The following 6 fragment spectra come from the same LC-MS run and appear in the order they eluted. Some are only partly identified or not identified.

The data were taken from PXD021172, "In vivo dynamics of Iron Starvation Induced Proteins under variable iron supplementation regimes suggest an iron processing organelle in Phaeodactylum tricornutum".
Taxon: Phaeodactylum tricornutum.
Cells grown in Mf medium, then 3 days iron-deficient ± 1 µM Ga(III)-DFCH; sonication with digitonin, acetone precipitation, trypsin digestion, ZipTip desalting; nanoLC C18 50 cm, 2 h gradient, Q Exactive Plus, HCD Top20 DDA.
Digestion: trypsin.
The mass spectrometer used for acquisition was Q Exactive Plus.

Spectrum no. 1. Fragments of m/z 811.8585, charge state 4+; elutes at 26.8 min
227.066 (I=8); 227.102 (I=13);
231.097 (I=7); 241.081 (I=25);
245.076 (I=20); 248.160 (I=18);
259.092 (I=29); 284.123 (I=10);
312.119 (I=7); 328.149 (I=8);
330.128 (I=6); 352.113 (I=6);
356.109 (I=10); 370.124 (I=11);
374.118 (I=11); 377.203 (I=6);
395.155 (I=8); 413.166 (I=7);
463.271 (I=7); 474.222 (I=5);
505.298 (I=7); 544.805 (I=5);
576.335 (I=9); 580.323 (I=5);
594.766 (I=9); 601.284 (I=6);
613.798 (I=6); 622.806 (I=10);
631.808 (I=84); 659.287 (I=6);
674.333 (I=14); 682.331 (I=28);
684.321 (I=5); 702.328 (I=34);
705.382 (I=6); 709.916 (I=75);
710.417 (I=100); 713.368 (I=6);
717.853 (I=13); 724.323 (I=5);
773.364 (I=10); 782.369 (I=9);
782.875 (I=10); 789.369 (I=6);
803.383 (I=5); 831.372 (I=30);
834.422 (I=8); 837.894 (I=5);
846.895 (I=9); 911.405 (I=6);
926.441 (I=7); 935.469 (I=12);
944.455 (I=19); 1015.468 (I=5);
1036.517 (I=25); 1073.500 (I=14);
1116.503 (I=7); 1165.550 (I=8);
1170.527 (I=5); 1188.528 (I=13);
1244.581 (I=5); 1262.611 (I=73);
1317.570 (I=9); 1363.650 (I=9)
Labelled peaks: no ion series assigned
Sequence: not identified

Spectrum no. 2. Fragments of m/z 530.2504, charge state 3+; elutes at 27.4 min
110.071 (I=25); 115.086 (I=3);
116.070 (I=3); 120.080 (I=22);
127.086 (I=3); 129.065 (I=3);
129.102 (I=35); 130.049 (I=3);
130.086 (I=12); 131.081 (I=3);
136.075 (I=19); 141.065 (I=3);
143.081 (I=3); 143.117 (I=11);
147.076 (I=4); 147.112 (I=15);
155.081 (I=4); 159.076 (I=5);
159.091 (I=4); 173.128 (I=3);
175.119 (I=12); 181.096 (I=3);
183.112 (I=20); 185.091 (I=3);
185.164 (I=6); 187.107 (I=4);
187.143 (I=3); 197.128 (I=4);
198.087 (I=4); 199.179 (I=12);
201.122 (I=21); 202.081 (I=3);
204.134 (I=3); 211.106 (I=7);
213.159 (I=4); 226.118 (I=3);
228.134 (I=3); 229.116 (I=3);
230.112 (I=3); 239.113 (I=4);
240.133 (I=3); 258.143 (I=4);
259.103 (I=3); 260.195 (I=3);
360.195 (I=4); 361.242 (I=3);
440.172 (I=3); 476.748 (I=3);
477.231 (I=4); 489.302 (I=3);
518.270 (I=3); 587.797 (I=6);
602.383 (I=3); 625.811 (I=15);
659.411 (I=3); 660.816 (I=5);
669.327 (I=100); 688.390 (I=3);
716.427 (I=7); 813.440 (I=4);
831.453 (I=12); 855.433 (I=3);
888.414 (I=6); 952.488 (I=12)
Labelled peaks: no ion series assigned
Sequence: none found

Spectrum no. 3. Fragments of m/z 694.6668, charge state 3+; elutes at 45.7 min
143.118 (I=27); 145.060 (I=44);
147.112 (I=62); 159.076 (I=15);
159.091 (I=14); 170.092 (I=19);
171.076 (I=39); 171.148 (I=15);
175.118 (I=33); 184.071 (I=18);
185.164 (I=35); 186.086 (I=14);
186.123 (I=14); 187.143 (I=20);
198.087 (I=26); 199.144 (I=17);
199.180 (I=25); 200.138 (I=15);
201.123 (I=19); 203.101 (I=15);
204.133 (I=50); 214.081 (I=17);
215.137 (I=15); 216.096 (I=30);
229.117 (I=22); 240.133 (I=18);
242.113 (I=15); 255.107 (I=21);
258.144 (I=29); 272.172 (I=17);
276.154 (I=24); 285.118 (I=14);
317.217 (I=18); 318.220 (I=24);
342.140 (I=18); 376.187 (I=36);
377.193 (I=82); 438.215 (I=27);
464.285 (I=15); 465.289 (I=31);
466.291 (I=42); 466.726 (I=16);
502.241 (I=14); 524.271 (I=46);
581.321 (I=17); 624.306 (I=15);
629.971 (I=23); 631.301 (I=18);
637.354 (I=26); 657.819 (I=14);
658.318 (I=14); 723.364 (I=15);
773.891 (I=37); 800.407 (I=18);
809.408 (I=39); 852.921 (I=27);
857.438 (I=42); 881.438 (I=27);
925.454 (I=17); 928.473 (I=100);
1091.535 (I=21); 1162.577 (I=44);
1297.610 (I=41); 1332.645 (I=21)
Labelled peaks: no ion series assigned
Sequence: unknown

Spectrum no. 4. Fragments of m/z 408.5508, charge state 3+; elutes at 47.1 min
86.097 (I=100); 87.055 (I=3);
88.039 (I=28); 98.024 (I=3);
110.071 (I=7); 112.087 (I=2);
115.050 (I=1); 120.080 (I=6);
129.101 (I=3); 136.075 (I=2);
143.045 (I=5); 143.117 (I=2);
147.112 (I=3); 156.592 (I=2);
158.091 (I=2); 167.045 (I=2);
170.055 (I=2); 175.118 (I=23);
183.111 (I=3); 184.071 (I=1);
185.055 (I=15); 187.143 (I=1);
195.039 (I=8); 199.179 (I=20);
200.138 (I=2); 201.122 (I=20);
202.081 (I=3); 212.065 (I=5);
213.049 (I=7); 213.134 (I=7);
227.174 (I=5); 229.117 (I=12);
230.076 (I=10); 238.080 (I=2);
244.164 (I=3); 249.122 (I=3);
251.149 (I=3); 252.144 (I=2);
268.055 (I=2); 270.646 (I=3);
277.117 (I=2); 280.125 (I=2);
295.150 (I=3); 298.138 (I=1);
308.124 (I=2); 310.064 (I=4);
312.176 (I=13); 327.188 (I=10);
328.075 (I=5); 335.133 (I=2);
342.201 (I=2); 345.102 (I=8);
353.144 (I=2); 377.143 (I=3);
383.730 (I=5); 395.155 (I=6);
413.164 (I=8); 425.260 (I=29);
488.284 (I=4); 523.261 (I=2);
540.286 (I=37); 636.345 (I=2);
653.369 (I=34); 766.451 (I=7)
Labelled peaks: no ion series assigned
Sequence: unknown

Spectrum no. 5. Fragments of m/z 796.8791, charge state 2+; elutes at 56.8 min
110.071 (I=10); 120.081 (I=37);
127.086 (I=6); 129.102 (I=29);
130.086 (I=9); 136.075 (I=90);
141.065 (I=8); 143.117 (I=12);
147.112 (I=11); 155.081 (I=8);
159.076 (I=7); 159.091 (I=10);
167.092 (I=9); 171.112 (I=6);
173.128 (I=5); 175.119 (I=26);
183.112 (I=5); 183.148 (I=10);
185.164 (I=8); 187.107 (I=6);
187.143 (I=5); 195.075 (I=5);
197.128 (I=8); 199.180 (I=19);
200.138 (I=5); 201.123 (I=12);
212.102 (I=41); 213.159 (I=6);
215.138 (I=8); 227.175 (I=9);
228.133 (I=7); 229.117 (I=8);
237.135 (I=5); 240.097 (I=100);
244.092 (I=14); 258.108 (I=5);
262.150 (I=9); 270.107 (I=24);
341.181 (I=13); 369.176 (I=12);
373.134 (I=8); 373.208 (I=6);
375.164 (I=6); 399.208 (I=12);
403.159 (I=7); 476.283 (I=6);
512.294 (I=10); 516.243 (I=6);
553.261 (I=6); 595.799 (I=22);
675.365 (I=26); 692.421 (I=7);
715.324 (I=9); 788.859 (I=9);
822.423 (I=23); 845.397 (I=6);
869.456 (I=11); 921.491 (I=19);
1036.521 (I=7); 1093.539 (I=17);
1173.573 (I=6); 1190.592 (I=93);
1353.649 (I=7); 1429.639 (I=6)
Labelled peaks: no ion series assigned
Sequence: unknown

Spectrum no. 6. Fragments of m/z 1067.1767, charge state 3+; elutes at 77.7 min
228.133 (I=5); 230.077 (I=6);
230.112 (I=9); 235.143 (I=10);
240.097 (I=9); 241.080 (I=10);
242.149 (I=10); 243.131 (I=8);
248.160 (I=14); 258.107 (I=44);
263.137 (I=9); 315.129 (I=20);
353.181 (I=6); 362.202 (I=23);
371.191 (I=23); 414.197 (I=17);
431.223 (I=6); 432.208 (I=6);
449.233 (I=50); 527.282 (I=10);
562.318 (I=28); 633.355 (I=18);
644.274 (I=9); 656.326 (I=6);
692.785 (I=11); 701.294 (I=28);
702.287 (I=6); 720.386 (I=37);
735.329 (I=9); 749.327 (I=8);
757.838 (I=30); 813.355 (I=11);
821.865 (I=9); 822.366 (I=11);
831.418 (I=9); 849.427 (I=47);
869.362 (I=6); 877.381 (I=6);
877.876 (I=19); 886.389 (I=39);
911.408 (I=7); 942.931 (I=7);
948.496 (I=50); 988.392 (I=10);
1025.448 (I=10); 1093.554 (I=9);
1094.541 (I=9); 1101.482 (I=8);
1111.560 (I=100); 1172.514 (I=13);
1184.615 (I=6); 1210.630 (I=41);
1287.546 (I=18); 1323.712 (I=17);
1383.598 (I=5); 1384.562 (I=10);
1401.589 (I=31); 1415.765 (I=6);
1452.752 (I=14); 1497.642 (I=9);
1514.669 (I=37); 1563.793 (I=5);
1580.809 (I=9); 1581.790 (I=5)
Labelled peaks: no ion series assigned
Sequence: no peptide assigned